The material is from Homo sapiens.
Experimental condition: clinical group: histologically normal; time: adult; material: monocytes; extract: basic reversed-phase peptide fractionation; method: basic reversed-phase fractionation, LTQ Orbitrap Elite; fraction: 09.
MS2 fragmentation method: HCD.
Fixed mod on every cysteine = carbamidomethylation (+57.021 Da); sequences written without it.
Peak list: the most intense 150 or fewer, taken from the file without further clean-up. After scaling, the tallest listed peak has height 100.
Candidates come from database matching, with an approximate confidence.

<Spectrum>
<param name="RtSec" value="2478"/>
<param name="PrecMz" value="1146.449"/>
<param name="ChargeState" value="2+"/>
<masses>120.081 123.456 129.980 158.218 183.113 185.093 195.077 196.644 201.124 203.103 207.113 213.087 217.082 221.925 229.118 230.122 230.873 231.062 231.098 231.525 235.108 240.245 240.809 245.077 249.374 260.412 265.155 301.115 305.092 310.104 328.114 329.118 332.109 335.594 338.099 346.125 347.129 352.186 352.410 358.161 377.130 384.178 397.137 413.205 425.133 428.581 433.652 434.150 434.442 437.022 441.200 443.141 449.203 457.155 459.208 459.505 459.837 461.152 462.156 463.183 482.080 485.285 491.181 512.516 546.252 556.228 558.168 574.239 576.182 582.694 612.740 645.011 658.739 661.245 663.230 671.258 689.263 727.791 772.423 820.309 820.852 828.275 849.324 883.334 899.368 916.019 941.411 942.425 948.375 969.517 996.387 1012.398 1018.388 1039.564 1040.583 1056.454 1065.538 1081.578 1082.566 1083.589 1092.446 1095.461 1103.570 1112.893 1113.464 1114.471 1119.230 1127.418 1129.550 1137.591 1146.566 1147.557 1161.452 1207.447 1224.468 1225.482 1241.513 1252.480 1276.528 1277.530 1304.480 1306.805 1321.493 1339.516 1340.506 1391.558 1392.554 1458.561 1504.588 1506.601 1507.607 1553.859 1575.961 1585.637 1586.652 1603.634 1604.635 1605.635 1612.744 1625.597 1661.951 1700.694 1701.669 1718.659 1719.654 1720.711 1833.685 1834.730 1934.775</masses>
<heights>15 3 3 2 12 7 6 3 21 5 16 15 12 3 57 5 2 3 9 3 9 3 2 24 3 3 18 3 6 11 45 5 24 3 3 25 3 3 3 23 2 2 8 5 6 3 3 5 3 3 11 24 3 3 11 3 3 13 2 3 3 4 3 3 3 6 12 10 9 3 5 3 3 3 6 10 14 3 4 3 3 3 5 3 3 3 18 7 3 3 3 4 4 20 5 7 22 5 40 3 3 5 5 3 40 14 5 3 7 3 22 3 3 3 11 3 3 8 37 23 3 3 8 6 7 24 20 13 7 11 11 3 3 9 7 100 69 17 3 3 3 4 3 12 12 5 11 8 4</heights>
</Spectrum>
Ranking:
* LDETDDPDDYGDRESGCSFV (0.99)
Chemical formula: C93H134N24O42S; Calculated mass: 2290.8808 Da; Explained intensity: 63%; Bonds covered: 11 of 19; Species: Homo sapiens; Precursor neutral mass: 2290.883 Da; Order taken from the database: L1-D2, P7-D8, G11-D12, R13-C17, F19-V20
Fragment assignments: 265.16 -> y2, 352.19 -> y3, 941.41 -> y8, 1113.46 -> y10, 1276.53 -> y11, 1391.56 -> y12, 1603.63 -> y14, 1718.66 -> y15, 1833.69 -> y16, 229.12 -> b2, 358.16 -> b3, 459.21 -> b4, 574.24 -> b5, 689.26 -> b6, 1095.46 -> y10-H2O, 1585.64 -> y14-H2O, 441.20 -> b4-H2O, 556.23 -> b5-H2O, 671.26 -> b6-H2O, 883.33 -> b8-H2O, 201.12 -> a2, 185.09 -> internal DP-CO, 203.10 -> internal ET-CO, 207.11 -> internal SF-CO, 213.09 -> internal DP, 217.08 -> internal TD, 231.06 -> internal DD, 231.10 -> internal ET, 235.11 -> internal SF, 245.08 -> internal DE, 305.09 -> internal SGC, 328.11 -> internal DDP, 332.11 -> internal TDD, 346.13 -> internal DET, 443.14 -> internal DDPD, 461.15 -> internal DETD, 491.18 -> internal PDDY, 663.23 -> internal PDDYGD, 120.08 -> imm(F), 230.12 -> b2 M+1, 329.12 -> internal DDP M+1, 347.13 -> internal DET M+1, 462.16 -> internal DETD M+1, 1114.47 -> y10 M+1, 1277.53 -> y11 M+1, 1392.55 -> y12 M+1, 1586.65 -> y14-H2O M+1, 1604.64 -> y14 M+1, 1605.64 -> y14 M+2, 1719.65 -> y15 M+1